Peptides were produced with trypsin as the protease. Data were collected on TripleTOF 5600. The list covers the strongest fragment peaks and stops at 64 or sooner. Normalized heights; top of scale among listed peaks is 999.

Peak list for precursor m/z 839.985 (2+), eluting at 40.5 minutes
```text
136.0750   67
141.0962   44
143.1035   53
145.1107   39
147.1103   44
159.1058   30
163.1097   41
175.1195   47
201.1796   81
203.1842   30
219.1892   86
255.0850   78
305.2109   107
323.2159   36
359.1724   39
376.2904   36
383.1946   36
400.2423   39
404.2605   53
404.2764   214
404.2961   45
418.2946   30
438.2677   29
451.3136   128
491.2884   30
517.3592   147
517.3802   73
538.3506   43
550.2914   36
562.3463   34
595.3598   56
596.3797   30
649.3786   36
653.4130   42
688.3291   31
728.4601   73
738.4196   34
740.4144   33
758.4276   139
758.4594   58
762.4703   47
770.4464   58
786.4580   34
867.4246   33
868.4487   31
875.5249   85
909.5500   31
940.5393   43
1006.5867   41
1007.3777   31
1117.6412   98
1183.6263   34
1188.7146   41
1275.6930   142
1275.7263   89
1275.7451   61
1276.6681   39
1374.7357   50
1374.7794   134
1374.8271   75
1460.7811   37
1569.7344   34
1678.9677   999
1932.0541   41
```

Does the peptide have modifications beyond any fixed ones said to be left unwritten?
Yes. Reportable: an iTRAQ 8-plex tag on the N-terminus.

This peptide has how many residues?
The peptide has 13 residues.

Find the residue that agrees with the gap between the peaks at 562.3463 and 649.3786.
Between the peaks lies a gap of 87.0323, matching serine (S), for which the residue mass is 87.0320.

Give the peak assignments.
175.1195 → y1 +R
770.4464 → y7
1117.6412 → y10 +SLF
1275.6930 → y12 +SA
404.2764 → b1 +(itraq8)-V
562.3463 → b3 +SA
649.3786 → b4 +S
762.4703 → b5 +L
909.5500 → b6 +F
383.1946 → y3-NH3
376.2904 → a1
1678.9677 → precursor
305.2109 → intact tag

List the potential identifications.
(itraq8)-VSASLFGLSLPQR [99%]